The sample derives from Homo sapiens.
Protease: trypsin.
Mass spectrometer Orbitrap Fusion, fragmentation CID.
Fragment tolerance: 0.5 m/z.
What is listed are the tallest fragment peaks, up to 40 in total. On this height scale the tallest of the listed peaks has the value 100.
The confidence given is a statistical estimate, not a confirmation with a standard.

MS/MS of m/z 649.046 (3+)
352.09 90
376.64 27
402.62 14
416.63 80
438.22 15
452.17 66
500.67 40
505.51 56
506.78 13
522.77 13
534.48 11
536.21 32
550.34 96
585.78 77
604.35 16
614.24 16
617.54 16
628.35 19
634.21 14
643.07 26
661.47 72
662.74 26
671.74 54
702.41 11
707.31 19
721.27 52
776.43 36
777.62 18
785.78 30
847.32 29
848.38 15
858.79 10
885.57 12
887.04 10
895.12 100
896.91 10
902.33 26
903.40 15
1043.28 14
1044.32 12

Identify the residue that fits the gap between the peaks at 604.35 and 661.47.
The gap amounts to 57.12; the matching residue is glycine (G) at residue mass 57.02.

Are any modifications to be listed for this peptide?
Yes. Reportable: a TMT 6/10/11-plex tag on the N-terminus, a TMT 6/10/11-plex tag on K1 and a TMT 6/10/11-plex tag on K12.

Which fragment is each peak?
505.51 [y(2) +EK[+229.1629]], 604.35 [y(3) +V], 661.47 [y(4) +G], 776.43 [y(5) +D], 847.32 [y(6) +A], 522.77 [y(8)++ +PV], 702.41 [b(2) +[+229.1629]-K[+229.1629]D], 352.09 [b(2)++], 416.63 [b(3)++ +E], 902.33 [b(4) +A], 452.17 [b(4)++], 500.67 [b(5)++ +P], 585.78 [b(7)++ +VA], 671.74 [b(9)++ +DG], 721.27 [b(10)++ +V], 785.78 [b(11)++ +E], 885.57 [b(4)-NH3], 777.62 [y(5) M+1], 848.38 [y(6) M+1], 903.40 [b(4) M+1]

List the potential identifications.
{"[+229.1629]-K[+229.1629]DEAPVADGVEK[+229.1629]": 0.99}

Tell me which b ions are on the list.
b2, b3, b4, b5, b7, b9, b10 and b11.

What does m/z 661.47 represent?
The peak at m/z 661.47 is assigned to y(4), which represents the last 4 residues (GVEK), charge 1+.

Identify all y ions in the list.
y2, y3, y4, y5, y6 and y8.

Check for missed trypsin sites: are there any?
1, C-terminal to K1.